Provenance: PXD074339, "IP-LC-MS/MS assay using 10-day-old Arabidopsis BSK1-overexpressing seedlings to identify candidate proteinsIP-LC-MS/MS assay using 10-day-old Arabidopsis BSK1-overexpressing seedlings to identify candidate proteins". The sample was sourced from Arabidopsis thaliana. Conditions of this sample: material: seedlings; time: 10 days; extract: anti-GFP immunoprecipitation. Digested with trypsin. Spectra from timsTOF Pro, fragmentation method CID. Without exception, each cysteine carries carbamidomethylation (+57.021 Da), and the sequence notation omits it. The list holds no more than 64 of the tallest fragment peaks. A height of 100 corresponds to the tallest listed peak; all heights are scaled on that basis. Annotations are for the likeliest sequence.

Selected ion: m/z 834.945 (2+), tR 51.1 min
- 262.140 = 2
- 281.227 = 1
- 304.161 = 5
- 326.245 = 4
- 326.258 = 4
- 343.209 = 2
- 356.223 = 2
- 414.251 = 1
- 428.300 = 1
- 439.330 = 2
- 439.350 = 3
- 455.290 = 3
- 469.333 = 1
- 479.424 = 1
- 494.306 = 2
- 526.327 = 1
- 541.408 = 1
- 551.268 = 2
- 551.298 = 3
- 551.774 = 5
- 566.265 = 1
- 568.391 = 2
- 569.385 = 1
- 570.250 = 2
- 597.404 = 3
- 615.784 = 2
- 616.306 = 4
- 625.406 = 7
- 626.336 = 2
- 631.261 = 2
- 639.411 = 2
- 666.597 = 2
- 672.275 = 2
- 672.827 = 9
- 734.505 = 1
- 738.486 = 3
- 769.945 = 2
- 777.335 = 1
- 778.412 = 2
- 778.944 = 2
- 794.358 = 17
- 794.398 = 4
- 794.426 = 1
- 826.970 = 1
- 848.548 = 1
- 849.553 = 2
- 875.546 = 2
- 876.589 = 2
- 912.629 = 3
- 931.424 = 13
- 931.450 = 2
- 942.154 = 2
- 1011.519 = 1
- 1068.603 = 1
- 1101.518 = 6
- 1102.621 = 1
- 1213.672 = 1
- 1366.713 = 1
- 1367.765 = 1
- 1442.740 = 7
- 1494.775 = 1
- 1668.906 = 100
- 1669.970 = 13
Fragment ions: {"y2": 304.161, "y4": 566.265, "y6": 794.358, "y7": 931.424, "y9": 1101.518, "y9++": 551.268, "y10++": 615.784, "y12": 1442.740, "y13++": 778.412, "b3": 326.245, "b4": 439.330, "b6": 625.406, "b7": 738.486, "b8": 875.546, "b13": 1494.775, "y6-NH3": 777.335, "a6": 597.404, "int. LVIE": 455.290}
ID: ILVIEGLHPMFDER 99%
Mods: none | Chemical formula: C76H121N19O21S | Calculated mass: 1667.8705 Da | Bonds covered: 11 of 13 | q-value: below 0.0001 | Protein match: Phosphoribulokinase, chloroplastic (At1g32060, P25697) | Residues: 166-179 | Organism: Arabidopsis thaliana | Precursor neutral mass: 1667.875 Da | Residues the ladder does not order: P9-M10, F11-D12